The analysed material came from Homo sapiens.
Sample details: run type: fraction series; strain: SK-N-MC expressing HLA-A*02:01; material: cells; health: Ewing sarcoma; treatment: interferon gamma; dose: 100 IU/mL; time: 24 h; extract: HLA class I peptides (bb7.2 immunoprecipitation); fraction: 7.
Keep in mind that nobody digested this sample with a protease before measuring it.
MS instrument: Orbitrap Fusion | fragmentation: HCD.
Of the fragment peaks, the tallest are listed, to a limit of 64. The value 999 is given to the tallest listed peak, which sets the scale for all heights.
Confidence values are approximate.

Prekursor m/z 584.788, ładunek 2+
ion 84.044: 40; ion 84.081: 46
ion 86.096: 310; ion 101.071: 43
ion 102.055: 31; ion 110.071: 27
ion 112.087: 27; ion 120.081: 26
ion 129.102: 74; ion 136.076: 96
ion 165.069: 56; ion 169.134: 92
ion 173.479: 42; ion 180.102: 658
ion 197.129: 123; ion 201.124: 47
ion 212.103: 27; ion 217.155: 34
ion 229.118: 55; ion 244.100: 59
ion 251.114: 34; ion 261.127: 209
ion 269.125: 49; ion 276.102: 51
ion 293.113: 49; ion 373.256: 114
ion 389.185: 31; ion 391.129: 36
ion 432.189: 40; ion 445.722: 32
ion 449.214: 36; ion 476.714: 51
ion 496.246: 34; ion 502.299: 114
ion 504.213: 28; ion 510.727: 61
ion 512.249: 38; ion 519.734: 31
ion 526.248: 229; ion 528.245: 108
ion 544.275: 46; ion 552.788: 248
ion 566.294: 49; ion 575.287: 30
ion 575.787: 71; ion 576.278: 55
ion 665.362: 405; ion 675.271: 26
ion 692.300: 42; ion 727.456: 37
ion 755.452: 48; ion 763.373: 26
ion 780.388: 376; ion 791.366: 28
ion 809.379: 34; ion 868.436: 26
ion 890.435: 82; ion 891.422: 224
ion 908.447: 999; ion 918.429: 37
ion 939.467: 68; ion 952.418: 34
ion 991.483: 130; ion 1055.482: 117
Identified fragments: 217.155 y2; 373.256 y3; 502.299 y4; 665.362 y5; 780.388 y6; 908.447 y7; 1055.482 y8; 528.245 y8^2; 261.127 b2; 389.185 b3; 504.213 b4; 952.418 b7; 476.714 b7^2; 526.248 b8^2; 890.435 y7-18; 891.422 y7-17; 445.722 y7-18^2; 991.483 y8-64; 496.246 y8-64^2; 519.734 y8-17^2; 197.129 b2-64; 552.788 parent-64^2; 575.787 parent-18^2; 576.278 parent-17^2; 276.102 int(M(ox)Q); 293.113 int(YE); 391.129 int(M(ox)QD); 449.214 int(YER); 84.044 E-18 immonium; 86.096 L/I immonium; 101.071 Q immonium; 102.055 E immonium; 112.087 R-17 immonium; 136.076 Y immonium
Rank 1: IM(ox)QDYERVV - firm, 99%
Formula: C50H81N13O17S; Calculated mass: 1167.5594 Da; Protein: Vacuolar protein sorting-associated protein 18 homolog (VPS18, Q9P253); Location: 562-570; Residues the ladder does not order: none